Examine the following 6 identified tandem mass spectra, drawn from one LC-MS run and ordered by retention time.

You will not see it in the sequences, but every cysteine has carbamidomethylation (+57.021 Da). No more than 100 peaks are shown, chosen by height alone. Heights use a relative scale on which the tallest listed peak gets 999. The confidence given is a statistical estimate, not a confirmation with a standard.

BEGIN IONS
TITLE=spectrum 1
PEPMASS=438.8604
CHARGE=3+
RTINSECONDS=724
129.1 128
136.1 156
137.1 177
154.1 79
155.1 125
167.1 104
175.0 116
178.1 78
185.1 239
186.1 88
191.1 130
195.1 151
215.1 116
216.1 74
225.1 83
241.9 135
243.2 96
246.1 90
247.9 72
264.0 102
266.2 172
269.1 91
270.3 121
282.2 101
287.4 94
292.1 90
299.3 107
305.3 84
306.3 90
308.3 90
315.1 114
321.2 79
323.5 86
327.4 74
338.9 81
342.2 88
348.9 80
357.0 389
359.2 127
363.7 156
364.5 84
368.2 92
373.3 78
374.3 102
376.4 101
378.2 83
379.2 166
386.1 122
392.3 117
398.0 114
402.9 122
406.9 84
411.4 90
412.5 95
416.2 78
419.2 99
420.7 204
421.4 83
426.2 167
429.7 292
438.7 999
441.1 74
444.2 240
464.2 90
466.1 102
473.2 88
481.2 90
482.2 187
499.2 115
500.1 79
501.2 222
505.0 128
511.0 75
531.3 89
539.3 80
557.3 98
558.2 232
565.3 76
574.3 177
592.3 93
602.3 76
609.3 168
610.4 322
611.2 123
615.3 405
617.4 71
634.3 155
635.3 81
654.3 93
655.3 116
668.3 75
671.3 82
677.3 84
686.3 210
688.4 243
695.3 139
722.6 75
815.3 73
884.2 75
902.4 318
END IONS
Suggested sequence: FAGHSEAGGGSGDR(+10)
Chance of being right: 99%
Fragment annotation: y1 at 185.1, y3 at 357.0, y4 at 444.2, y5 at 501.2, y6 at 558.2, y7 at 615.3, y7²⁺ at 308.3, y8 at 686.3, y9 at 815.3, y10 at 902.4, b6²⁺ at 315.1, b8²⁺ at 379.2, y1-H2O at 167.1, b5-H2O at 482.2, a2 at 191.1

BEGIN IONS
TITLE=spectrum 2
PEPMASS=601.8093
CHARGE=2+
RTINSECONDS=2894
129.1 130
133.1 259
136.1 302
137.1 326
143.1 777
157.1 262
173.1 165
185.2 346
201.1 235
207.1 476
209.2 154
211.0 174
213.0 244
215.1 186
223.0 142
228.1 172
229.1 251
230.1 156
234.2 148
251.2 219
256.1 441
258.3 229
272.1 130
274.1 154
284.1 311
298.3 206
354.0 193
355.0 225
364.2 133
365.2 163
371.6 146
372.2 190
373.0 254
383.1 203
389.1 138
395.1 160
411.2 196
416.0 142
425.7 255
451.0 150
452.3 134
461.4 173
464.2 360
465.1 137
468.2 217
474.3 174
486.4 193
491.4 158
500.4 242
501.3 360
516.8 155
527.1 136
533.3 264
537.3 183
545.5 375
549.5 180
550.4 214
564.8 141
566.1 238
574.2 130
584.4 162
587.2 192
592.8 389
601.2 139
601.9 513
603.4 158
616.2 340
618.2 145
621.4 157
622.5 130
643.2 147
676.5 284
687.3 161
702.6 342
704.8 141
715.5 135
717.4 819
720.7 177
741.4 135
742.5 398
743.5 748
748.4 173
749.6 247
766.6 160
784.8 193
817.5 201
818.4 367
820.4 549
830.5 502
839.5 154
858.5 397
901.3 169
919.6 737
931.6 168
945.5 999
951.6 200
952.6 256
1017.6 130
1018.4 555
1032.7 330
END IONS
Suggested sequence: SGIDITDFQAK(+8)
Chance of being right: 99%
Fragment annotation: y4 at 501.3, y6 at 717.4, y7 at 830.5, y8 at 945.5, b3 at 258.3, b5 at 486.4, y1-H2O at 137.1, y2-NH3 at 209.2, precursor-H2O²⁺ at 592.8

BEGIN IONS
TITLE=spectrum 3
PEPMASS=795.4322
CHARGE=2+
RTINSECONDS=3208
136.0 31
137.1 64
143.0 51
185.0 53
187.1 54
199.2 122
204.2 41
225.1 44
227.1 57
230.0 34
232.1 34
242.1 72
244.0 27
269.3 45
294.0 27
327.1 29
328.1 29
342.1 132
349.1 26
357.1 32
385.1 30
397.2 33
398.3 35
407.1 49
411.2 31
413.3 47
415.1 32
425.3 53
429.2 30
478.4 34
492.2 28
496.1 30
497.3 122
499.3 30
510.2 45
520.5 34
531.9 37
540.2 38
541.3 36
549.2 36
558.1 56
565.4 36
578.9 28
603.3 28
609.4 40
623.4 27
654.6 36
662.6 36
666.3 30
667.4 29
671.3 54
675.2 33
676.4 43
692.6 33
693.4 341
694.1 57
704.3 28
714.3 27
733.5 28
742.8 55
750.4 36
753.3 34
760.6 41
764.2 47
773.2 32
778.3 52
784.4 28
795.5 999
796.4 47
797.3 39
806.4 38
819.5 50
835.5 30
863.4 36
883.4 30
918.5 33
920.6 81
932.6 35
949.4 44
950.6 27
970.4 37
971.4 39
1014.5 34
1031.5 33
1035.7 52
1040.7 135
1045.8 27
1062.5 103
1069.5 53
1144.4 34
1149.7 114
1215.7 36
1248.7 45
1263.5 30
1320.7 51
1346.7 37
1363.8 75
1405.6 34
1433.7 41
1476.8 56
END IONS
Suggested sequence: ILDVNDNIPVVENK(+8)
Chance of being right: 99%
Fragment annotation: y2 at 269.3, y3 at 398.3, y4 at 497.3, y6 at 693.4, y7 at 806.4, y8 at 920.6, y9 at 1035.7, y10 at 1149.7, y11 at 1248.7, y12 at 1363.8, y13 at 1476.8, b2 at 227.1, b3 at 342.1, b7 at 784.4, y1-H2O at 137.1, y6-NH3 at 676.4, y12-NH3 at 1346.7, a2 at 199.2, a4 at 413.3

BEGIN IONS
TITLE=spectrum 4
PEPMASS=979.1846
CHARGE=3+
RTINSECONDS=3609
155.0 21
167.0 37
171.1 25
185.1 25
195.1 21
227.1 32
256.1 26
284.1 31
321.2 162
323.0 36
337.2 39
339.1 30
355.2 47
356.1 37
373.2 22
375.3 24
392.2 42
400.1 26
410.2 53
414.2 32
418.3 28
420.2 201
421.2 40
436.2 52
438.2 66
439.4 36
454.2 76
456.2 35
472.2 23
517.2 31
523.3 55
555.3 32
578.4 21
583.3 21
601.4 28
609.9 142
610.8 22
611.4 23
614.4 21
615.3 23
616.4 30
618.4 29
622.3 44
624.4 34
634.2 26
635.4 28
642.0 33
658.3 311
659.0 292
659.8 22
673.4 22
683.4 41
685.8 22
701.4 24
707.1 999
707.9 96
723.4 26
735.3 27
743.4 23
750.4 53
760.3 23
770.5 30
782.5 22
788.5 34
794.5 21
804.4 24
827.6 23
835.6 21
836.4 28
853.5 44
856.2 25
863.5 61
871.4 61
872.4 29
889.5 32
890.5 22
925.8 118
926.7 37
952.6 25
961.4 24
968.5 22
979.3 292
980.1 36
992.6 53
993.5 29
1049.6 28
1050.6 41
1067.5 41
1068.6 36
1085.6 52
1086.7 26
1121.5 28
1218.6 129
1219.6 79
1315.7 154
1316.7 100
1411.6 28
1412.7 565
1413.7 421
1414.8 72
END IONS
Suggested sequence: R(+10)AVK(+8)DTLSNPQSPQPSPYNSPK(+8)PQHK(+8)
Chance of being right: 95%
Fragment annotation: y1 at 155.0, y3 at 420.2, y4 at 517.2, y6 at 750.4, b3 at 337.2, b8 at 889.5, b12 at 1315.7, b12²⁺ at 658.3, b13 at 1412.7, b13²⁺ at 707.1, y3 iso1 at 421.2, b8 iso1 at 890.5, b12 iso1 at 1316.7, b13 iso1 at 1413.7

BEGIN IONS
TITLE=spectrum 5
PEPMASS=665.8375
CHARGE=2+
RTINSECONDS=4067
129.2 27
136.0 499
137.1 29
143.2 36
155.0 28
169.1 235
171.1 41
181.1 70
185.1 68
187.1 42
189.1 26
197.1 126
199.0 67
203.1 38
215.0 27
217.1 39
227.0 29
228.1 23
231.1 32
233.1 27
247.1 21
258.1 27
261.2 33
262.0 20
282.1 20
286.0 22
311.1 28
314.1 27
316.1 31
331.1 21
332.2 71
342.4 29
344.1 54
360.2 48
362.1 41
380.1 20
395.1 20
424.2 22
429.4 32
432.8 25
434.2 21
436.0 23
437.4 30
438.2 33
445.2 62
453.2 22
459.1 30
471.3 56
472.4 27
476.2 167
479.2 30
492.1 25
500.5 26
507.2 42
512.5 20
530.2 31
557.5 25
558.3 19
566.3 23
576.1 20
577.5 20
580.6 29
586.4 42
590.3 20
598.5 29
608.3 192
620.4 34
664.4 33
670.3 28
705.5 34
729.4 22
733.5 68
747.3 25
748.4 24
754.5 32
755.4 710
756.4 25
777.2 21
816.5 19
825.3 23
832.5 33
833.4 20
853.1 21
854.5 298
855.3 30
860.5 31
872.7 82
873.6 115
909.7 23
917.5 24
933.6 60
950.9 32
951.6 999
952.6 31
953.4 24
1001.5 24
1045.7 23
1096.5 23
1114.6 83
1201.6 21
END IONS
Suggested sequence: ESYPVFYLFR(+10)
Chance of being right: 99%
Fragment annotation: y1 at 185.1, y2 at 332.2, y3 at 445.2, y4 at 608.3, y5 at 755.4, y6 at 854.5, y7 at 951.6, y7²⁺ at 476.2, y8 at 1114.6, y9 at 1201.6, b2 at 217.1, b3 at 380.1, y4-H2O at 590.3, b2-H2O at 199.0, b3-H2O at 362.1, b4-H2O at 459.1, b5-H2O at 558.3, a2 at 189.1, Y immonium at 136.0, y5 iso1 at 756.4, y6 iso1 at 855.3, y7 iso1 at 952.6

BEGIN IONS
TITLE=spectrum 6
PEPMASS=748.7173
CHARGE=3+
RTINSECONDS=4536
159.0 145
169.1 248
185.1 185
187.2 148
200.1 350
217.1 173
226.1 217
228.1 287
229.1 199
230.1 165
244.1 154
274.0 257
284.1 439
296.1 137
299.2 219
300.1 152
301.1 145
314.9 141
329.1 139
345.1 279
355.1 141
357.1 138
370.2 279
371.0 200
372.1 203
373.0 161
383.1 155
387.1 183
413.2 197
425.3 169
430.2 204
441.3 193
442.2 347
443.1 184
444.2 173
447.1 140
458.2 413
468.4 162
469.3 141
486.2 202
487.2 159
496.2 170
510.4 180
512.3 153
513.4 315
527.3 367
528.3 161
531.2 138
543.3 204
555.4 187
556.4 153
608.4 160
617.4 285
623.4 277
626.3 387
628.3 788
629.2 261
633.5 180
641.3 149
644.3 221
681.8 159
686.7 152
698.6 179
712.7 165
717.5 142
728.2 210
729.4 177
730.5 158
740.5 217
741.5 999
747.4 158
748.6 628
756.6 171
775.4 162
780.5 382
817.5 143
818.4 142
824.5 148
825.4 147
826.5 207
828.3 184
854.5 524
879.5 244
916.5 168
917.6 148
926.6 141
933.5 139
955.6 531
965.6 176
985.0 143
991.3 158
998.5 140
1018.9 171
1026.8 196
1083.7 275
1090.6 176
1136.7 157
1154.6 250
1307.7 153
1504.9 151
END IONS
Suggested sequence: TGDAISVMSEVAQTLLTQDVR(+10)
Chance of being right: 99%
Fragment annotation: y1 at 185.1, y2 at 284.1, y3²⁺ at 200.1, y4 at 527.3, y5 at 628.3, y5²⁺ at 314.9, y6 at 741.5, y7 at 854.5, y8 at 955.6, y9 at 1083.7, y10 at 1154.6, b2 at 159.0, b3 at 274.0, b4 at 345.1, b5 at 458.2, b7 at 644.3, b8 at 775.4, b10²⁺ at 496.2, b11 at 1090.6, b7-H2O at 626.3, a5 at 430.2, y4 iso1 at 528.3, y5 iso1 at 629.2

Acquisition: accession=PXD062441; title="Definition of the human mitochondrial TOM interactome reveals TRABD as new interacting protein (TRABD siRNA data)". Species: Homo sapiens. SILAC-labelled HEK293 Flp-In T-REx cells, siRNA knockdown for 72 h, equal lysate amounts mixed, urea lysis, reduction/alkylation, tryptic in-solution digestion; Vanquish Neo UHPLC coupled to Orbitrap Ascend Tribrid. The sample: strain: HEK293 Flp-In T-REx; material: whole cell lysate; medium: SILAC DMEM high glucose with 10% dialyzed FBS; time: 72 h after siRNA transfection; silac mix: TRABD siRNA versus non-targeting siRNA. The protein sample was treated with trypsin for digestion. Spectra from Orbitrap Ascend, fragmentation method HCD. Fragment tolerance: 0.5 m/z.